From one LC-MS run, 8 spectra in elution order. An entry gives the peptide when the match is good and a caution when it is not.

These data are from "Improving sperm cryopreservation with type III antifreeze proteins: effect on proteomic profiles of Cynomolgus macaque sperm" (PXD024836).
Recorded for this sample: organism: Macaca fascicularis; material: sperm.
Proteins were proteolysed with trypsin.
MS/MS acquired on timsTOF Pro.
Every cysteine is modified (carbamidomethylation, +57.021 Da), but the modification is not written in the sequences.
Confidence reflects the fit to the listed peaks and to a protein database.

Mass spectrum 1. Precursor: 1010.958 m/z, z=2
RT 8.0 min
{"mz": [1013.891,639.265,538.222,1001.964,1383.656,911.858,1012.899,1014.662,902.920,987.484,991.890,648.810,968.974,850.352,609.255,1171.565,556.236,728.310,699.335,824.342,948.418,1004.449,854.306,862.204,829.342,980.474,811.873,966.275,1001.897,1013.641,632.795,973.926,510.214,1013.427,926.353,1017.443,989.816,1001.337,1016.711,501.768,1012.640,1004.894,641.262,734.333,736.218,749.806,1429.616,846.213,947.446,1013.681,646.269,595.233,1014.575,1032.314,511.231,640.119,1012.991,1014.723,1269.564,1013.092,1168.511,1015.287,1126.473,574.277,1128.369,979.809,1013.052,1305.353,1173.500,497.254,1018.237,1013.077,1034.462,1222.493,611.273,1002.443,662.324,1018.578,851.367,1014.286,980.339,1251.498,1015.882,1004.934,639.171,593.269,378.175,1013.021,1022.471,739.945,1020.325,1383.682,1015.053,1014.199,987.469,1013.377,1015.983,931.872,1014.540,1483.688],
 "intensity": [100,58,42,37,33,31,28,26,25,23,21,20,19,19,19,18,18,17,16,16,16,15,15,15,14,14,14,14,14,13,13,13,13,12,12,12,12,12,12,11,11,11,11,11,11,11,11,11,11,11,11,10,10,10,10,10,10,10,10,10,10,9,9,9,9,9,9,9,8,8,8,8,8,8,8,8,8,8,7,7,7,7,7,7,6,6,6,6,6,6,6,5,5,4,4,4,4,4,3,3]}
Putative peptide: (ac)-SSPSHTPNPSPTQSPSQSR 90%
Annotated peaks: [(538.22, "b_5"), (611.27, "a_6"), (639.27, "b_6"), (850.35, "b_8"), (902.92, "y_17 2+"), (987.48, "y_9"), (1001.96, "parent-H2O 2+"), (1002.44, "parent-NH3 2+"), (1017.44, "b_10-NH3"), (1034.46, "b_10"), (1171.57, "y_11"), (1429.62, "b_14-H2O"), (1483.69, "y_14")]

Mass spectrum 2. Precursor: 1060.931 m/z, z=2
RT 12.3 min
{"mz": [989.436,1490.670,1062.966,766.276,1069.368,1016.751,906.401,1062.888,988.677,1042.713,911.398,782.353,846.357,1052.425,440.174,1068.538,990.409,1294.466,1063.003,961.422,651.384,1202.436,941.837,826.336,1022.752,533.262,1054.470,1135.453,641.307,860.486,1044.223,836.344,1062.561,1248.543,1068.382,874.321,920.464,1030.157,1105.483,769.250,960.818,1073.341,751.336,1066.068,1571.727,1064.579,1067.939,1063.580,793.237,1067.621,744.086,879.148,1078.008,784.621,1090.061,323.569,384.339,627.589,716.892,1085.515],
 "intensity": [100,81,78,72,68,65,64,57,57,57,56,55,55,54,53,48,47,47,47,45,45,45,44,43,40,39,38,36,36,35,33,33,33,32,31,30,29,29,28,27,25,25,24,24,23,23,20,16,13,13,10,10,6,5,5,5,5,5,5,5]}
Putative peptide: WDEEAQDAAGEEEKEQEK 90%
Annotated peaks: [(533.26, "y_4"), (874.32, "b_7"), (1052.43, "parent-NH3 2+"), (1105.48, "y_9"), (1202.44, "b_11"), (1490.67, "y_13")]

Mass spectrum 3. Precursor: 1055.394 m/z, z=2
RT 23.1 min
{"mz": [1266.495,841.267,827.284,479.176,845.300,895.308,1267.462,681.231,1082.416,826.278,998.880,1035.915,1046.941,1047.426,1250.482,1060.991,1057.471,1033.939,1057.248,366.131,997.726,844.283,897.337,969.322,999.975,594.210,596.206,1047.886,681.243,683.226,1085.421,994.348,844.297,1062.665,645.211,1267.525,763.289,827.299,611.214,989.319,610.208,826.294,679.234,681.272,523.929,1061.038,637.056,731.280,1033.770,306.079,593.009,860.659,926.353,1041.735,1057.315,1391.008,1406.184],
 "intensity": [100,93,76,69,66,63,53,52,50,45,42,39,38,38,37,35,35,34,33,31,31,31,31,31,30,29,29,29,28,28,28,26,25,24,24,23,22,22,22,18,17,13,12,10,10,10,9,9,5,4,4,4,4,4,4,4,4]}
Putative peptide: DTTM(ox)ESYPSLQCCEGCR 90%
Annotated peaks: [(479.18, "int(TTM(ox)E)"), (594.21, "b_5"), (681.24, "b_6"), (826.29, "b_7-H2O"), (841.27, "y_6"), (844.30, "b_7"), (969.32, "y_7"), (1082.42, "y_8"), (1266.50, "y_10")]

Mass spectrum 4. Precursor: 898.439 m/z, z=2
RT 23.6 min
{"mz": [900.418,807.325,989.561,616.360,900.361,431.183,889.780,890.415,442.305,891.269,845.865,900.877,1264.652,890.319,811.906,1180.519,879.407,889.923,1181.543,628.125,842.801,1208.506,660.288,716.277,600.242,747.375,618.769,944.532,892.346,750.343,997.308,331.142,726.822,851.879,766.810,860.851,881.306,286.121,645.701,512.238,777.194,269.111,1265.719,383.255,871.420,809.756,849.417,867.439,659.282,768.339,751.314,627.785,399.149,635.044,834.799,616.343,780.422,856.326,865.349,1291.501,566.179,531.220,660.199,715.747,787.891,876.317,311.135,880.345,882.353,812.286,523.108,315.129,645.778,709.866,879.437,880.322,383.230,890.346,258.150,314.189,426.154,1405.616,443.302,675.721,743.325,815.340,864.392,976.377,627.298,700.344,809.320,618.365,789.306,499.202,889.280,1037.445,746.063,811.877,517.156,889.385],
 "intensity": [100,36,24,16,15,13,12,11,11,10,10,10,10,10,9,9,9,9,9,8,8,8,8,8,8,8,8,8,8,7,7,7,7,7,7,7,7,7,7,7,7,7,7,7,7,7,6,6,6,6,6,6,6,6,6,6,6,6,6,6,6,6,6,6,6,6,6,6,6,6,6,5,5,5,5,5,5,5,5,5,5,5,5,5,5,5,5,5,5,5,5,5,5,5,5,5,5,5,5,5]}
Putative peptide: SSQGATQM(ox)PLYSSPVVK 90%
Annotated peaks: [(431.18, "b_5"), (442.31, "y_4"), (616.36, "y_6"), (660.29, "b_7"), (709.87, "y_13-H2O 2+"), (743.33, "b_8-CH4SO"), (747.38, "y_14 2+"), (789.31, "b_8-H2O"), (807.33, "b_8"), (889.92, "parent-NH3 2+"), (989.56, "y_9"), (1180.52, "b_11"), (1264.65, "y_11")]

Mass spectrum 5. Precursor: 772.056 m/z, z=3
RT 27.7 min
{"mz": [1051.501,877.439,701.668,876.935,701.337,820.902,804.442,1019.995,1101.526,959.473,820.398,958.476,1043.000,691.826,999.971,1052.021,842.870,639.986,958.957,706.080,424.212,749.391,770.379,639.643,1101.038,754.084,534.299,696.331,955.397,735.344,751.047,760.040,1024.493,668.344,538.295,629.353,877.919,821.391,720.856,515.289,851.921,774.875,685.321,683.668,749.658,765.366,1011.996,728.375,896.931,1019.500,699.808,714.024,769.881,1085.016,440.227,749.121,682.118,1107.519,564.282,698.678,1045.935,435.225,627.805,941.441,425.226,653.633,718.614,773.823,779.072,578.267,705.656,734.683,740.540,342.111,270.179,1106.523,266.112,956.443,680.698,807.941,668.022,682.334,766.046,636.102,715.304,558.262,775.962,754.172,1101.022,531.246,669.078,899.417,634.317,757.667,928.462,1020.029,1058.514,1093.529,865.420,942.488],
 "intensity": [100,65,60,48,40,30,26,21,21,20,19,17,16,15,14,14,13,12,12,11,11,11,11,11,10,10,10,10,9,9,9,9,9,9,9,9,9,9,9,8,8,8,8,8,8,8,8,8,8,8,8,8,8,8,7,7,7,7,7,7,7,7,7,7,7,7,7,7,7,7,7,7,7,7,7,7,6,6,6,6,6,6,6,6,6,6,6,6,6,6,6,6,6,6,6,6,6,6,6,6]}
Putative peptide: IVGEYLTGM(ox)HHQQPIAVGGYK 99%
Annotated peaks: [(270.18, "b_3"), (424.21, "y_4"), (435.23, "int(YLTG)"), (627.81, "b_11 2+"), (682.33, "y_18 3+"), (691.83, "b_12 2+"), (701.34, "y_19 3+"), (701.67, "y_19 3+ 13C"), (766.05, "parent-H2O 3+"), (769.88, "y_14 2+"), (770.38, "y_14 2+ 13C"), (804.44, "y_8"), (820.40, "y_15 2+"), (820.90, "y_15 2+ 13C"), (851.92, "b_15-H2O 2+"), (876.94, "y_16 2+"), (877.44, "y_16 2+ 13C"), (958.48, "y_17 2+"), (1019.50, "y_19-CH4SO 2+"), (1043.00, "y_19-NH3 2+"), (1051.50, "y_19 2+"), (1101.04, "y_20 2+")]

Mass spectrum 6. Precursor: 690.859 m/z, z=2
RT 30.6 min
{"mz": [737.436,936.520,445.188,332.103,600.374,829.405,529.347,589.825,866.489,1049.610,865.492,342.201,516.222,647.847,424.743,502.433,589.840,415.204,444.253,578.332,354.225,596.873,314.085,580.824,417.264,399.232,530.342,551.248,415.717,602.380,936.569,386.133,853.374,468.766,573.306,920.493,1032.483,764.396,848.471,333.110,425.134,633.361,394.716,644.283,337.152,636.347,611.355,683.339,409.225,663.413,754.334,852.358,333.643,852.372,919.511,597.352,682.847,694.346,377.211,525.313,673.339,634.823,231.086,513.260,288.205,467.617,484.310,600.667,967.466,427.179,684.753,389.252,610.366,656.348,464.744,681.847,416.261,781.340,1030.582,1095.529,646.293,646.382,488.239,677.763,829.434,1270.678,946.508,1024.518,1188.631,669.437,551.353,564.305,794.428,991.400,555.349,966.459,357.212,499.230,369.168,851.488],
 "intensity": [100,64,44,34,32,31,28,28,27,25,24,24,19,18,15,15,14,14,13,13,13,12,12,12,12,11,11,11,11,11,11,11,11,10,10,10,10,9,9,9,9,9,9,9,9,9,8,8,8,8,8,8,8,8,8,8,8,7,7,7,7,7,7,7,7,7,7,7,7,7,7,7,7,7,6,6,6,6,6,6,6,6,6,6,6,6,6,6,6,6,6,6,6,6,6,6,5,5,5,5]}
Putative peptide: ELQDSAHAGALLR 90%
Annotated peaks: [(288.21, "y_2"), (529.35, "y_5"), (600.37, "y_6"), (644.28, "b_6"), (681.85, "parent-H2O 2+"), (737.44, "y_7"), (781.34, "b_7"), (852.37, "b_8")]

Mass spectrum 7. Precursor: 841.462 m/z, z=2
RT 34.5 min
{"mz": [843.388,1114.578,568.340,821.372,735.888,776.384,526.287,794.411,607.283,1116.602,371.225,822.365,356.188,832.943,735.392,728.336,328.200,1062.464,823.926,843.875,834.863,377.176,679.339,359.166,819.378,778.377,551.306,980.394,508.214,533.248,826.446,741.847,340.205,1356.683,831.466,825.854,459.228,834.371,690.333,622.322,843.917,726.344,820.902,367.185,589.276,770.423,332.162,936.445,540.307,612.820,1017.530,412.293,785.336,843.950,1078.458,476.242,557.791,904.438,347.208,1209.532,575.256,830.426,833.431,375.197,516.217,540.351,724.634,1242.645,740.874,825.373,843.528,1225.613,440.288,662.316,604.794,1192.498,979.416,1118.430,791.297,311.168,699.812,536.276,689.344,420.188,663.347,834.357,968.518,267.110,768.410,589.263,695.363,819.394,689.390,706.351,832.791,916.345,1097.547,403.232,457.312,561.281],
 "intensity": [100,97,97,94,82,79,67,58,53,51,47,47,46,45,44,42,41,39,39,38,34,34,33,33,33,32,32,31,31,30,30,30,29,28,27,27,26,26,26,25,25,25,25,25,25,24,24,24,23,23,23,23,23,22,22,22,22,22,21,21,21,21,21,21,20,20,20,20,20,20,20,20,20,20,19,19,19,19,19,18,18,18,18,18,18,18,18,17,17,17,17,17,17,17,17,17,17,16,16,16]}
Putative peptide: LVLNQPLQSYHELK 99%
Annotated peaks: [(356.19, "int(LNQ)"), (371.23, "y_3-H2O"), (440.29, "b_4"), (516.22, "int(QSYH)"), (526.29, "y_4"), (540.35, "a_5"), (551.31, "b_5-NH3"), (557.79, "y_9 2+"), (568.34, "b_5"), (612.82, "y_10-H2O 2+"), (689.34, "y_5"), (735.39, "y_12 2+"), (768.41, "b_13 2+"), (776.38, "y_6"), (832.94, "parent-NH3 2+"), (904.44, "y_7"), (1017.53, "y_8"), (1097.55, "y_9-NH3"), (1114.58, "y_9"), (1225.61, "y_10-NH3"), (1242.65, "y_10"), (1356.68, "y_11")]

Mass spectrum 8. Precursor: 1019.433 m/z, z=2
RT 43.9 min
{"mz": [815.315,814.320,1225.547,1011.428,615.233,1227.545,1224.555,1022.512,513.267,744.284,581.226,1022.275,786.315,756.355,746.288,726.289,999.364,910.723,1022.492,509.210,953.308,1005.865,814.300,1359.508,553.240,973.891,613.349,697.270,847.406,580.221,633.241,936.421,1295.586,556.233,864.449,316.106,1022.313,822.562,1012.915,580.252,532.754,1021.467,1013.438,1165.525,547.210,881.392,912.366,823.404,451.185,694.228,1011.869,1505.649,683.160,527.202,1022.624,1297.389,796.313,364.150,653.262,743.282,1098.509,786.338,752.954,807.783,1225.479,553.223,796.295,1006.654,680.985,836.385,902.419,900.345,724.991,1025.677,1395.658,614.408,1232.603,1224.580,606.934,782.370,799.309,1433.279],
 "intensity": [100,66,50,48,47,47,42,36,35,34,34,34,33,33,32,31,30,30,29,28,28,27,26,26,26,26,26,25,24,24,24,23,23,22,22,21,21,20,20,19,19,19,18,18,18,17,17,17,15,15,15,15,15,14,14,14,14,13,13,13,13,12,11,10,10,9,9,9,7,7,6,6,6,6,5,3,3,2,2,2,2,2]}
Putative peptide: YSEAEYAPPM(ox)YIAEMEK 65% or YSEAEYAPPMYIAEM(ox)EK 25%
These differ only in where the modification sits.
Annotated peaks for the leading candidate: [(580.22, "b_5"), (743.28, "b_6"), (796.31, "b_7-H2O"), (814.32, "b_7"), (1224.56, "y_10"), (1225.55, "y_10 13C"), (1295.59, "y_11")]